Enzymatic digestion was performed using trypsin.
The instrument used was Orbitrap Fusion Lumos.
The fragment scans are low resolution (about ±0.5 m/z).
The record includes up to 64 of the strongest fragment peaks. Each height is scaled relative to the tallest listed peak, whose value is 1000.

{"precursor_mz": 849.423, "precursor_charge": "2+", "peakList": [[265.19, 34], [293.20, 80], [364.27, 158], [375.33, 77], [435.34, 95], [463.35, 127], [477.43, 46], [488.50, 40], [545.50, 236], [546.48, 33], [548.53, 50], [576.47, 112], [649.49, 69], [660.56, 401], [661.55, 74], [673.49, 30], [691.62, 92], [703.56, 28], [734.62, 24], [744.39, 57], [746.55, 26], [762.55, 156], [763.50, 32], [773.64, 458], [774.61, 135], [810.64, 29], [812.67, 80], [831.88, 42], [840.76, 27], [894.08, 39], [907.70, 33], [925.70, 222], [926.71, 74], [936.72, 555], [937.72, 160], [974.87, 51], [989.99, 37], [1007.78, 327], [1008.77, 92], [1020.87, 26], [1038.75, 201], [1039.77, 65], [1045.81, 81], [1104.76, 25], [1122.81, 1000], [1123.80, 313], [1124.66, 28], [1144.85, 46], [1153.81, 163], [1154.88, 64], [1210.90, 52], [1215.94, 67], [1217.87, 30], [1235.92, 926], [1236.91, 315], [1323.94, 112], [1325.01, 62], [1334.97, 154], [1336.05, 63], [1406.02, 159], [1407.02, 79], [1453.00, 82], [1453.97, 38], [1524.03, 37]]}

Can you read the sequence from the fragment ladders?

Precursor (2+) at m/z 849.423: neutral mass 1696.831 Da.

Beginning at water plus a proton (19.018), read the y ions from the C-terminus:
y ion 375.33: +356.31 = a stretch of undetermined residues
y ion 488.50: +113.17 = L/I
y ion 545.50: +57.00 = G
y ion 660.56: +115.06 = D
y ion 773.64: +113.08 = L/I
y ion 936.72: +163.08 = Y
y ion 1007.78: +71.06 = A
y ion 1122.81: +115.03 = D
y ion 1235.92: +113.11 = L/I
y ion 1334.97: +99.05 = V
y ion 1406.02: +71.05 = A
Delta (MH+ - last y): 291.82 = a gap that could be E + Y

With a proton (1.007) as the starting point, the b ladder from the N-terminus reads:
b ion 364.27: +363.26 = a stretch of undetermined residues
b ion 463.35: +99.08 = V
b ion 576.47: +113.12 = L/I
b ion 691.62: +115.15 = D
b ion 762.55: +70.93 = A
b ion 925.70: +163.15 = Y
b ion 1038.75: +113.05 = L/I
b ion 1153.81: +115.06 = D
b ion 1210.90: +57.09 = G
b ion 1323.94: +113.04 = L/I
b ion 1453.00: +129.06 = E
b ion 1524.03: +71.03 = A
How far from the last b ion to MH+ minus water? 155.80 = R

What the steps support is (291.82 Da)AVLDAYLDGLEAR; they leave the rest open. L = Leu or Ile.

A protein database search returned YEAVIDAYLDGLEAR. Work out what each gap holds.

Gap 291.82 -> YE (292.106)
The peptide's calculated mass is 1696.831 Da.

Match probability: 0.99
Explained peaks: 364.27 is b(3) | 375.33 is y(3) | 435.34 is a(4) | 463.35 is b(4) | 488.50 is y(4) | 545.50 is y(5) | 546.48 is y(5) 13C | 548.53 is a(5) | 576.47 is b(5) | 660.56 is y(6) | 661.55 is y(6) 13C | 673.49 is b(6)-H2O | 691.62 is b(6) | 703.56 is y(13)^2 | 734.62 is a(7) | 762.55 is b(7) | 763.50 is b(7) 13C | 773.64 is y(7) | 774.61 is y(7) 13C | 840.76 is prec-H2O^2 | 907.70 is b(8)-H2O | 925.70 is b(8) | 926.71 is b(8) 13C | 936.72 is y(8) | 937.72 is y(8) 13C | 1007.78 is y(9) | 1008.77 is y(9) 13C | 1020.87 is b(9)-H2O | 1038.75 is b(9) | 1039.77 is b(9) 13C | 1104.76 is y(10)-H2O | 1122.81 is y(10) | 1123.80 is y(10) 13C | 1153.81 is b(10) | 1154.88 is b(10) 13C | 1210.90 is b(11) | 1217.87 is y(11)-H2O | 1235.92 is y(11) | 1236.91 is y(11) 13C | 1323.94 is b(12) | 1325.01 is b(12) 13C | 1334.97 is y(12) | 1336.05 is y(12) 13C | 1406.02 is y(13) | 1407.02 is y(13) 13C | 1453.00 is b(13) | 1453.97 is b(13) 13C | 1524.03 is b(14)